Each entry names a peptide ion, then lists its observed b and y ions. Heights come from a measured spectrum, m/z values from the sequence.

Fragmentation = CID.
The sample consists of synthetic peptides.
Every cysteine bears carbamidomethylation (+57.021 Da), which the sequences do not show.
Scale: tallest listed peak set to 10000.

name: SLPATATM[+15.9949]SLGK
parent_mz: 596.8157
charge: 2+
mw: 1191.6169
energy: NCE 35
mz_array: [496.758,652.333,723.371,824.418,989.497,992.508]
intensity_array: [10000,300,200,300,100,500]
label: ["y(10)^2+","y(6)","y(7)","y(8)","b(10)","y(10)"]

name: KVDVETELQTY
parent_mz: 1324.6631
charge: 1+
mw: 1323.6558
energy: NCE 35
mz_array: [442.266,571.309,672.356,754.362,801.399,883.404,914.483,982.473,1042.542,1097.500,1143.589,1196.568]
intensity_array: [200,900,700,100,3301,200,5898,300,10000,300,9702,100]
label: ["b(4)","b(5)","b(6)","y(6)","b(7)","y(7)","b(8)","y(8)","b(9)","y(9)","b(10)","y(10)"]

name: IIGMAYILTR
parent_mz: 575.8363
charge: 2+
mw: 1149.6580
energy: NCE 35
mz_array: [175.119,227.175,276.167,284.197,333.203,368.721,389.251,415.237,434.241,462.752,486.274,502.335,519.294,649.338,665.398,736.435,762.422,867.476,875.506,924.497,976.554,1037.581]
intensity_array: [1233,1506,1370,959,137,411,1233,1096,548,685,2466,1918,1506,2054,1644,3013,1233,548,959,10000,822,274]
label: ["y(1)","b(2)","y(2)","b(3)","y(5)^2+","y(6)^2+","y(3)","b(4)","y(7)^2+","y(8)^2+","b(5)","y(4)","y(9)^2+","b(6)","y(5)","y(6)","b(7)","y(7)","b(8)","y(8)","b(9)","y(9)"]

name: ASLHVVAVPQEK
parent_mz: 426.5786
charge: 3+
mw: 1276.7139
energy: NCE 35
mz_array: [159.076,251.137,300.671,304.182,336.190,339.700,389.235,404.214,409.219,501.267,501.790,503.788,508.288,560.330,600.335,603.846,607.356,671.372,678.393,777.462]
intensity_array: [200,3301,500,1000,100,1200,4800,200,500,10000,2000,200,200,2500,600,700,500,1300,2600,1000]
label: ["b(2)","y(4)^2+","y(5)^2+","b(6)^2+","y(6)^2+","b(7)^2+","b(8)^2+","y(3)","b(4)","y(4)","b(10)^2+","y(9)^2+","b(5)","y(10)^2+","y(5)","y(11)^2+","b(6)","y(6)","b(7)","b(8)"]